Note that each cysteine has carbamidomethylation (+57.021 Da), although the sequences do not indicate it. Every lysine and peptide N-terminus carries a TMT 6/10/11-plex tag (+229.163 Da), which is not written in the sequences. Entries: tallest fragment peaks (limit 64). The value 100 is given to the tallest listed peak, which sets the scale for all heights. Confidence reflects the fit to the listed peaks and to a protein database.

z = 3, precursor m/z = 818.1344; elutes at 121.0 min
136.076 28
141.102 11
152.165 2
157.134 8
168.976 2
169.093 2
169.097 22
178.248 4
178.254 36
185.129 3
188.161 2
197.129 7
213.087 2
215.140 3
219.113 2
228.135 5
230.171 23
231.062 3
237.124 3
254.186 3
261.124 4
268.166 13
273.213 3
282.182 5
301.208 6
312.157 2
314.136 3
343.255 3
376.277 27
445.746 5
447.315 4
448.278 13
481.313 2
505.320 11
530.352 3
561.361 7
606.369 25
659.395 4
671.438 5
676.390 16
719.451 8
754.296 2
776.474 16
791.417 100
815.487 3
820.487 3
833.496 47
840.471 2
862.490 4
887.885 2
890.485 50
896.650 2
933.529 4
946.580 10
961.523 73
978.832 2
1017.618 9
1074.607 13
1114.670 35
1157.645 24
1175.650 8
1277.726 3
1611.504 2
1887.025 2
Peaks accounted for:
| m/z | ion |
|---|---|
| 376.277 | y1 |
| 505.320 | y2 |
| 606.369 | y3 |
| 719.451 | y4 |
| 776.474 | y5 |
| 833.496 | y6 |
| 946.580 | y7 |
| 1017.618 | y8 |
| 1114.670 | y9 |
| 1277.726 | y10 |
| 301.208 | b1 |
| 448.278 | b2 |
| 561.361 | b3 |
| 676.390 | b4 |
| 791.417 | b5 |
| 890.485 | b6 |
| 961.523 | b7 |
| 1074.607 | b8 |
| 1175.650 | b9 |
| 815.487 | y6-H2O |
| 1157.645 | b9-H2O |
| 273.213 | a1 |
| 862.490 | a6 |
| 933.529 | a7 |
| 141.102 | internal-PA-CO |
| 157.134 | internal-AI-CO |
| 169.097 | internal-PA |
| 185.129 | internal-AI |
| 197.129 | internal-IT-H2O |
| 215.140 | internal-IT |
| 228.135 | internal-IGG |
| 231.062 | internal-N(deam)D |
| 261.124 | internal-YP |
| 282.182 | internal-PAI |
| 136.076 | immonium Y |
| 230.171 | intact tag |
First choice: AFLN(deam)DVAITYPAIGGLTEK
Certainty: 99%
Modifications: deamidation on N4; Elemental formula: C108[13C]8H184N22[15N]2O33; Share of listed intensity explained: 84%; Bonds covered: 18 of 18; Protein match: L-lactate permease (Dhaf_3391, B8G2Q9); Precursor neutral mass: 2451.381 Da

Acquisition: Derived from Desulfitobacterium hafniense DCB-2. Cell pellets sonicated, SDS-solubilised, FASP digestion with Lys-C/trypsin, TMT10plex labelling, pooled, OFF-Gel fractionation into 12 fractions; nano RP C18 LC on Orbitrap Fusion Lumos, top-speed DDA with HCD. Recorded for this sample: strain: DCB-2; material: cells; extract: OFF-Gel peptide fraction; fraction: 01. Proteins were digested with trypsin. Acquisition: HCD on Orbitrap Fusion Lumos.